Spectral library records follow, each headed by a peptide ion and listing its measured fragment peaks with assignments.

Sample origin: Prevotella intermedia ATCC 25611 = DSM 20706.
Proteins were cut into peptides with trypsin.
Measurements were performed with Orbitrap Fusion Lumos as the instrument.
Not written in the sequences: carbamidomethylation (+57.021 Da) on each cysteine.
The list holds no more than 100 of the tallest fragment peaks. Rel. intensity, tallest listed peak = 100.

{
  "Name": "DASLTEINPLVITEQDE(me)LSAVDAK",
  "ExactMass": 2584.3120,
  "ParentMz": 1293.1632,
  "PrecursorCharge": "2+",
  "msms": [
  {"productMz": 1432.716, "i": 100, "annotation": "y13+"},
  {"productMz": 1741.920, "i": 90, "annotation": "y16+"},
  {"productMz": 178.243, "i": 81},
  {"productMz": 590.315, "i": 79, "annotation": "y6+"},
  {"productMz": 1319.634, "i": 69, "annotation": "y12+"},
  {"productMz": 599.268, "i": 67, "annotation": "b6-H2O+"},
  {"productMz": 581.257, "i": 59},
  {"productMz": 256.093, "i": 50, "annotation": "b3-H2O+"},
  {"productMz": 470.225, "i": 43, "annotation": "b5-H2O+"},
  {"productMz": 325.187, "i": 39, "annotation": "int. INP"},
  {"productMz": 1531.785, "i": 39, "annotation": "y14+"},
  {"productMz": 1855.982, "i": 37},
  {"productMz": 274.103, "i": 37, "annotation": "b3+"},
  {"productMz": 424.257, "i": 35, "annotation": "int. NPLV"},
  {"productMz": 147.112, "i": 35, "annotation": "y1+"},
  {"productMz": 617.285, "i": 35},
  {"productMz": 503.282, "i": 34, "annotation": "y5+"},
  {"productMz": 846.455, "i": 34, "annotation": "y8+"},
  {"productMz": 284.160, "i": 33},
  {"productMz": 129.102, "i": 33, "annotation": "y1-H2O+"},
  {"productMz": 218.150, "i": 33, "annotation": "y2+"},
  {"productMz": 231.098, "i": 31, "annotation": "int. TE"},
  {"productMz": 333.177, "i": 29, "annotation": "y3+"},
  {"productMz": 387.189, "i": 29, "annotation": "b4+"},
  {"productMz": 703.400, "i": 27, "annotation": "y7+"},
  {"productMz": 310.212, "i": 25, "annotation": "int. PLV"},
  {"productMz": 344.181, "i": 25, "annotation": "int. LTE"},
  {"productMz": 413.203, "i": 23},
  {"productMz": 1152.608, "i": 23},
  {"productMz": 432.245, "i": 23, "annotation": "y4+"},
  {"productMz": 474.184, "i": 22, "annotation": "int. TEQD"},
  {"productMz": 1089.533, "i": 22, "annotation": "y10+"},
  {"productMz": 712.353, "i": 22, "annotation": "b7-H2O+"},
  {"productMz": 1036.522, "i": 21, "annotation": "b10-H2O+"},
  {"productMz": 326.171, "i": 21, "annotation": "int. LTE-H2O"},
  {"productMz": 368.241, "i": 20},
  {"productMz": 1039.530, "i": 20},
  {"productMz": 120.080, "i": 20},
  {"productMz": 211.144, "i": 20, "annotation": "int. PL"},
  {"productMz": 1014.527, "i": 20},
  {"productMz": 488.235, "i": 20, "annotation": "b5+"},
  {"productMz": 793.629, "i": 20},
  {"productMz": 917.435, "i": 19},
  {"productMz": 228.135, "i": 19, "annotation": "int. IN"},
  {"productMz": 246.156, "i": 19},
  {"productMz": 372.192, "i": 18},
  {"productMz": 618.279, "i": 18},
  {"productMz": 1026.547, "i": 18},
  {"productMz": 730.359, "i": 18, "annotation": "b7+"},
  {"productMz": 357.139, "i": 18},
  {"productMz": 761.458, "i": 18},
  {"productMz": 212.103, "i": 17, "annotation": "int. NP"},
  {"productMz": 215.140, "i": 17, "annotation": "int. LT"},
  {"productMz": 521.446, "i": 17},
  {"productMz": 450.167, "i": 17},
  {"productMz": 141.102, "i": 17},
  {"productMz": 194.644, "i": 17},
  {"productMz": 426.174, "i": 16},
  {"productMz": 305.763, "i": 16},
  {"productMz": 317.693, "i": 16},
  {"productMz": 201.846, "i": 16},
  {"productMz": 370.123, "i": 15},
  {"productMz": 185.734, "i": 14},
  {"productMz": 153.915, "i": 14},
  {"productMz": 159.077, "i": 14, "annotation": "a2+"},
  {"productMz": 170.752, "i": 12},
  {"productMz": 128.375, "i": 11},
  {"productMz": 116.274, "i": 11},
  {"productMz": 122.461, "i": 11},
  {"productMz": 123.523, "i": 10},
  {"productMz": 116.488, "i": 10},
  {"productMz": 117.807, "i": 10}
]
}
Certainty: 90%

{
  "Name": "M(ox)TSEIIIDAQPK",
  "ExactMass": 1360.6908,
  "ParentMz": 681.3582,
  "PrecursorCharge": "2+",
  "msms": [
  {"productMz": 757.446, "i": 100},
  {"productMz": 244.166, "i": 83, "annotation": "y2+"},
  {"productMz": 784.458, "i": 81, "annotation": "y7+"},
  {"productMz": 129.102, "i": 81, "annotation": "y1-H2O+"},
  {"productMz": 249.090, "i": 70, "annotation": "b2+"},
  {"productMz": 928.511, "i": 67},
  {"productMz": 671.373, "i": 65, "annotation": "y6+"},
  {"productMz": 147.113, "i": 45, "annotation": "y1+"},
  {"productMz": 1113.616, "i": 40, "annotation": "y10+"},
  {"productMz": 897.542, "i": 38, "annotation": "y8+"},
  {"productMz": 136.076, "i": 37},
  {"productMz": 558.289, "i": 34, "annotation": "y5+"},
  {"productMz": 1075.545, "i": 33},
  {"productMz": 443.260, "i": 32, "annotation": "y4+"},
  {"productMz": 221.095, "i": 29, "annotation": "a2+"},
  {"productMz": 110.071, "i": 29},
  {"productMz": 251.150, "i": 28},
  {"productMz": 447.155, "i": 28, "annotation": "b4-H2O+"},
  {"productMz": 446.261, "i": 26},
  {"productMz": 1011.547, "i": 25},
  {"productMz": 187.108, "i": 23},
  {"productMz": 175.119, "i": 23},
  {"productMz": 205.064, "i": 22},
  {"productMz": 662.329, "i": 22},
  {"productMz": 465.166, "i": 22, "annotation": "b4+"},
  {"productMz": 260.197, "i": 21},
  {"productMz": 159.091, "i": 20},
  {"productMz": 130.086, "i": 20, "annotation": "y1-NH3+"},
  {"productMz": 268.165, "i": 18},
  {"productMz": 157.097, "i": 18},
  {"productMz": 1026.584, "i": 18, "annotation": "y9+"},
  {"productMz": 234.124, "i": 16},
  {"productMz": 120.080, "i": 16},
  {"productMz": 185.092, "i": 15, "annotation": "b2-CH4SO+"},
  {"productMz": 226.155, "i": 15, "annotation": "y2-H2O+"},
  {"productMz": 199.180, "i": 15},
  {"productMz": 159.113, "i": 15},
  {"productMz": 254.150, "i": 14},
  {"productMz": 862.410, "i": 14},
  {"productMz": 300.119, "i": 14},
  {"productMz": 672.848, "i": 13},
  {"productMz": 498.257, "i": 13},
  {"productMz": 330.166, "i": 13, "annotation": "int. SEI"},
  {"productMz": 372.225, "i": 13, "annotation": "y3+"},
  {"productMz": 578.249, "i": 13, "annotation": "b5+"},
  {"productMz": 560.240, "i": 12, "annotation": "b5-H2O+"},
  {"productMz": 355.198, "i": 12, "annotation": "y3-NH3+"},
  {"productMz": 871.487, "i": 12},
  {"productMz": 300.156, "i": 12, "annotation": "int. IDA"},
  {"productMz": 231.080, "i": 12, "annotation": "b2-H2O+"},
  {"productMz": 129.066, "i": 12},
  {"productMz": 227.175, "i": 11},
  {"productMz": 166.086, "i": 11},
  {"productMz": 588.310, "i": 11},
  {"productMz": 286.177, "i": 10},
  {"productMz": 217.082, "i": 10},
  {"productMz": 529.761, "i": 10},
  {"productMz": 102.055, "i": 10, "annotation": "imm(E)"},
  {"productMz": 319.108, "i": 10},
  {"productMz": 428.215, "i": 10, "annotation": "int. IDAQ"},
  {"productMz": 169.097, "i": 10},
  {"productMz": 865.442, "i": 10},
  {"productMz": 541.298, "i": 10},
  {"productMz": 450.246, "i": 10},
  {"productMz": 226.119, "i": 10},
  {"productMz": 247.111, "i": 10},
  {"productMz": 344.128, "i": 10},
  {"productMz": 550.254, "i": 10, "annotation": "a5+"},
  {"productMz": 413.239, "i": 9, "annotation": "int. IIDA"},
  {"productMz": 354.213, "i": 9, "annotation": "y3-H2O+"},
  {"productMz": 395.204, "i": 9},
  {"productMz": 282.145, "i": 9},
  {"productMz": 166.061, "i": 9},
  {"productMz": 364.235, "i": 9},
  {"productMz": 318.111, "i": 9, "annotation": "b3-H2O+"},
  {"productMz": 223.155, "i": 9},
  {"productMz": 334.143, "i": 9},
  {"productMz": 171.113, "i": 8},
  {"productMz": 183.113, "i": 8},
  {"productMz": 288.202, "i": 8},
  {"productMz": 310.176, "i": 8},
  {"productMz": 174.055, "i": 8},
  {"productMz": 559.346, "i": 8},
  {"productMz": 1224.644, "i": 8},
  {"productMz": 112.075, "i": 8},
  {"productMz": 933.444, "i": 8},
  {"productMz": 1110.584, "i": 8},
  {"productMz": 316.132, "i": 8},
  {"productMz": 201.123, "i": 8},
  {"productMz": 611.341, "i": 8},
  {"productMz": 215.139, "i": 8},
  {"productMz": 173.128, "i": 8},
  {"productMz": 673.329, "i": 7, "annotation": "b6-H2O+"},
  {"productMz": 733.365, "i": 7},
  {"productMz": 315.130, "i": 7, "annotation": "int. DAQ"},
  {"productMz": 691.331, "i": 7, "annotation": "b6+"},
  {"productMz": 130.065, "i": 7},
  {"productMz": 1103.461, "i": 7},
  {"productMz": 101.071, "i": 7, "annotation": "imm(Q)"},
  {"productMz": 229.117, "i": 7}
]
}
Certainty: 90%

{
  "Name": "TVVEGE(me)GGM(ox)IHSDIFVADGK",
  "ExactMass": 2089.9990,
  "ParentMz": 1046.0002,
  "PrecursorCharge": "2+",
  "msms": [
  {"productMz": 1013.482, "i": 100},
  {"productMz": 201.123, "i": 55, "annotation": "b2+"},
  {"productMz": 173.128, "i": 49, "annotation": "a2+"},
  {"productMz": 204.134, "i": 45, "annotation": "y2+"},
  {"productMz": 390.198, "i": 40, "annotation": "y4+"},
  {"productMz": 319.161, "i": 28, "annotation": "y3+"},
  {"productMz": 284.160, "i": 24},
  {"productMz": 214.118, "i": 20},
  {"productMz": 489.267, "i": 16, "annotation": "y5+"},
  {"productMz": 175.118, "i": 16},
  {"productMz": 951.475, "i": 16, "annotation": "y9+"},
  {"productMz": 129.102, "i": 16, "annotation": "y1-H2O+"},
  {"productMz": 1088.533, "i": 15, "annotation": "y10+"},
  {"productMz": 1435.619, "i": 15},
  {"productMz": 300.191, "i": 14, "annotation": "b3+"},
  {"productMz": 636.336, "i": 14, "annotation": "y6+"},
  {"productMz": 1398.698, "i": 13, "annotation": "y14-CH4SO+"},
  {"productMz": 120.080, "i": 12, "annotation": "imm(F)"},
  {"productMz": 178.244, "i": 12},
  {"productMz": 369.249, "i": 11},
  {"productMz": 981.466, "i": 10},
  {"productMz": 397.244, "i": 10},
  {"productMz": 197.128, "i": 10},
  {"productMz": 749.417, "i": 9, "annotation": "y7+"},
  {"productMz": 1130.456, "i": 9},
  {"productMz": 945.950, "i": 9, "annotation": "y18++"},
  {"productMz": 1012.981, "i": 9},
  {"productMz": 267.149, "i": 8},
  {"productMz": 351.238, "i": 8},
  {"productMz": 147.112, "i": 8, "annotation": "y1+"},
  {"productMz": 229.118, "i": 8},
  {"productMz": 1462.697, "i": 8, "annotation": "y14+"},
  {"productMz": 286.139, "i": 8, "annotation": "int. VEG"},
  {"productMz": 914.452, "i": 8},
  {"productMz": 266.149, "i": 8},
  {"productMz": 967.391, "i": 8},
  {"productMz": 1031.396, "i": 7},
  {"productMz": 186.123, "i": 7, "annotation": "y2-H2O+"},
  {"productMz": 1144.495, "i": 7},
  {"productMz": 345.224, "i": 7},
  {"productMz": 1538.743, "i": 7, "annotation": "b15-CH4SO+"},
  {"productMz": 896.921, "i": 7},
  {"productMz": 1036.481, "i": 6},
  {"productMz": 1598.776, "i": 6, "annotation": "y16-CH4SO+"},
  {"productMz": 1076.531, "i": 6, "annotation": "b11-CH4SO+"},
  {"productMz": 1004.469, "i": 6},
  {"productMz": 1278.582, "i": 6},
  {"productMz": 295.144, "i": 6},
  {"productMz": 903.404, "i": 6},
  {"productMz": 136.075, "i": 6},
  {"productMz": 379.234, "i": 6},
  {"productMz": 799.891, "i": 6},
  {"productMz": 970.461, "i": 6},
  {"productMz": 130.086, "i": 5, "annotation": "y1-NH3+"},
  {"productMz": 885.409, "i": 5},
  {"productMz": 361.220, "i": 5},
  {"productMz": 1603.753, "i": 5},
  {"productMz": 1201.623, "i": 5, "annotation": "y11+"},
  {"productMz": 1338.580, "i": 5},
  {"productMz": 1662.782, "i": 5, "annotation": "y16+"},
  {"productMz": 1025.391, "i": 5},
  {"productMz": 302.135, "i": 5, "annotation": "y3-NH3+"},
  {"productMz": 864.440, "i": 5, "annotation": "y8+"},
  {"productMz": 1342.581, "i": 5, "annotation": "b13+"},
  {"productMz": 832.388, "i": 5},
  {"productMz": 1391.674, "i": 5, "annotation": "b14-CH4SO+"},
  {"productMz": 372.189, "i": 4, "annotation": "y4-H2O+"},
  {"productMz": 1170.545, "i": 4},
  {"productMz": 588.304, "i": 4},
  {"productMz": 1728.816, "i": 4},
  {"productMz": 301.149, "i": 4, "annotation": "y3-H2O+"},
  {"productMz": 327.203, "i": 4},
  {"productMz": 650.288, "i": 4},
  {"productMz": 486.254, "i": 4, "annotation": "b5+"},
  {"productMz": 803.878, "i": 4},
  {"productMz": 864.912, "i": 4},
  {"productMz": 554.257, "i": 4},
  {"productMz": 453.209, "i": 4, "annotation": "int. IHSD"},
  {"productMz": 1142.467, "i": 4},
  {"productMz": 439.231, "i": 4},
  {"productMz": 904.393, "i": 4},
  {"productMz": 512.234, "i": 4},
  {"productMz": 1171.531, "i": 4},
  {"productMz": 1038.460, "i": 4},
  {"productMz": 1402.612, "i": 4},
  {"productMz": 718.325, "i": 4},
  {"productMz": 255.171, "i": 4},
  {"productMz": 670.286, "i": 4},
  {"productMz": 1140.539, "i": 4, "annotation": "b11+"},
  {"productMz": 843.450, "i": 4},
  {"productMz": 1637.826, "i": 4},
  {"productMz": 1112.536, "i": 4, "annotation": "a11+"},
  {"productMz": 475.288, "i": 4},
  {"productMz": 1141.420, "i": 4},
  {"productMz": 1027.461, "i": 4},
  {"productMz": 429.236, "i": 4, "annotation": "b4+"},
  {"productMz": 1005.511, "i": 4},
  {"productMz": 974.433, "i": 4},
  {"productMz": 240.135, "i": 4},
  {"productMz": 1526.711, "i": 4}
]
}
Certainty: 90%